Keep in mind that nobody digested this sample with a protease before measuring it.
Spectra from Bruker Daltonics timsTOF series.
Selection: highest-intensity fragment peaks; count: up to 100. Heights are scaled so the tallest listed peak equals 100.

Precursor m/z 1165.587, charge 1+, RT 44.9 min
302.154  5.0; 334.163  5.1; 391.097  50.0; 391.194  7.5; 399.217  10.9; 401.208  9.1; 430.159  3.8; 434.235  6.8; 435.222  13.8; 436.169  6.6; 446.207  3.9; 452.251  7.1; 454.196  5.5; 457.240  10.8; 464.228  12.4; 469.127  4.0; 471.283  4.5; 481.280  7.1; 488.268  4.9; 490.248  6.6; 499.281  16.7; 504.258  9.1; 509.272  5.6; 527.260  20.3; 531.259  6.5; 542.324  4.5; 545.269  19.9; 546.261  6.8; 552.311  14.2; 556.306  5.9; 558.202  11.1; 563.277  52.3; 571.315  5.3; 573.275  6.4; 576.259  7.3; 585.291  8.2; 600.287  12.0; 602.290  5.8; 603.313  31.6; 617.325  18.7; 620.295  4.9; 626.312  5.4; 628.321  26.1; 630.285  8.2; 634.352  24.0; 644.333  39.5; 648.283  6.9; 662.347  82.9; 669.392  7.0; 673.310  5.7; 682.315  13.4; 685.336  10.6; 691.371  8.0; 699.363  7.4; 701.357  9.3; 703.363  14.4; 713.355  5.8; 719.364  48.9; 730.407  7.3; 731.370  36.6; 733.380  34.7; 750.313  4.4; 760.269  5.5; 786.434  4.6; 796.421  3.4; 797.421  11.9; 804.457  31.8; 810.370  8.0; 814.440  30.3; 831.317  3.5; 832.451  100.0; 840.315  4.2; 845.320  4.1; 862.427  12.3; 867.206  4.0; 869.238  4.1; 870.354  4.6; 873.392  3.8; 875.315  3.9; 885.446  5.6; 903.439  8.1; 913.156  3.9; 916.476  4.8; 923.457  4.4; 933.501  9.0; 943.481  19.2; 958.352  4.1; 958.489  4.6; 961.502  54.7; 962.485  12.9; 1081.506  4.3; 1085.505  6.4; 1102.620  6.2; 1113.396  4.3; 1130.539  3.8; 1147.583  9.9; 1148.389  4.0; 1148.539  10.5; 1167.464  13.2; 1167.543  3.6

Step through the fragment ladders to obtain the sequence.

For precursor m/z 1165.587 and charge 1+: neutral mass 1164.580 Da.

y fragments, read from the C-terminus, starting with one water and one proton (19.018):
y ion 603.313: +584.295 = a gap, not read here
y ion 731.370: +128.057 = Q
y ion 903.439: +172.069 = a gap consistent with A + T
Last y ion to whole peptide (MH+): 262.15 = a gap consistent with V + Y

Starting from a proton (1.007), the b series reads from the N-terminus:
b ion 435.222: +434.215 = a gap, not read here
b ion 563.277: +128.055 = Q
b ion 662.347: +99.070 = V
b ion 719.364: +57.017 = G
b ion 832.451: +113.087 = L/I
b ion 961.502: +129.051 = E
End of the b ladder to MH+ - H2O: 186.07 = W

Sequence with mass gaps: [262.15][172.069]QVGLEW. Each L may be isoleucine.

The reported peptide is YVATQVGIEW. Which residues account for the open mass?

The gap of 262.15 is YV, calculated 262.132.
The gap of 172.069 is AT, calculated 172.085.
Its calculated mass is 1164.582 Da, and the precursor gives 1164.580.

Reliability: almost certain, 99%
Fragment ions: 603.313 [y5] | 731.370 [y6] | 903.439 [y8] | 435.222 [b4] | 563.277 [b5] | 662.347 [b6] | 719.364 [b7] | 832.451 [b8] | 961.502 [b9] | 585.291 [y5-H2O] | 713.355 [y6-H2O] | 885.446 [y8-H2O] | 545.269 [b5-H2O] | 546.261 [b5-NH3] | 644.333 [b6-H2O] | 701.357 [b7-H2O] | 814.440 [b8-H2O] | 943.481 [b9-H2O] | 634.352 [a6] | 691.371 [a7] | 804.457 [a8] | 933.501 [a9] | 1147.583 [p-H2O] | 1148.539 [p-NH3] | 399.217 [int VGIE]